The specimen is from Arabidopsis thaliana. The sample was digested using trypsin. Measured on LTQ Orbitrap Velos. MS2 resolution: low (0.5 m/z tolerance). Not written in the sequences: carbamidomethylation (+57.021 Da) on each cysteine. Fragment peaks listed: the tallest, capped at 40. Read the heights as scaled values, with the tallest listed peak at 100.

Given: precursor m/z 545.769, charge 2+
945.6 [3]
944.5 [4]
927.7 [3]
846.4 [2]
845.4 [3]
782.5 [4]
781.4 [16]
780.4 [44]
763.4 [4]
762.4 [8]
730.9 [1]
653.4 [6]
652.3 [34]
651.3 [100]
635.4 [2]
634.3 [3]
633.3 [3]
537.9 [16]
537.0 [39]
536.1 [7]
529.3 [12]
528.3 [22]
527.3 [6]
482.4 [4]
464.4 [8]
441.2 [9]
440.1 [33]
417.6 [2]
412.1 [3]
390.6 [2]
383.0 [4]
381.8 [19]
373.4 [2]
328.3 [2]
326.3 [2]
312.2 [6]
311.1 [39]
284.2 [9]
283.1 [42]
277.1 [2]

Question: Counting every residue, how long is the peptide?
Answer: 9 residues long.

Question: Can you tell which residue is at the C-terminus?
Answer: It is lysine (K).

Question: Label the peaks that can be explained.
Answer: y6 at 651.3, y7 at 780.4, a2 at 283.1, prec-H2O^2 at 537.0, b2 at 311.1, y6 13C at 652.3, b3 at 440.1, y7-H2O^2 at 381.8, y7 13C at 781.4, b3 13C at 441.2, y8^2 at 464.4, y7-H2O at 762.4, b8 at 944.5, b8 13C at 945.6, a3 at 412.1, y6-NH3 at 634.3, b7 at 845.4, y6-H2O at 633.3, b7 13C at 846.4

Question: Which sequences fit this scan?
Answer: YFEPGNHVK (prob. 0.99)

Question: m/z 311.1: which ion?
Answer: At m/z 311.1: b2, corresponding to the first 2 residues (YF), charge 1+.

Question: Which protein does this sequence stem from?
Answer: Putative transcription elongation factor SPT5 homolog 1 (At4g08350, Q9STN3), residues 477 to 485.

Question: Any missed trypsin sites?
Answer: None present.

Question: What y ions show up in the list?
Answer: y6, y7 and y8.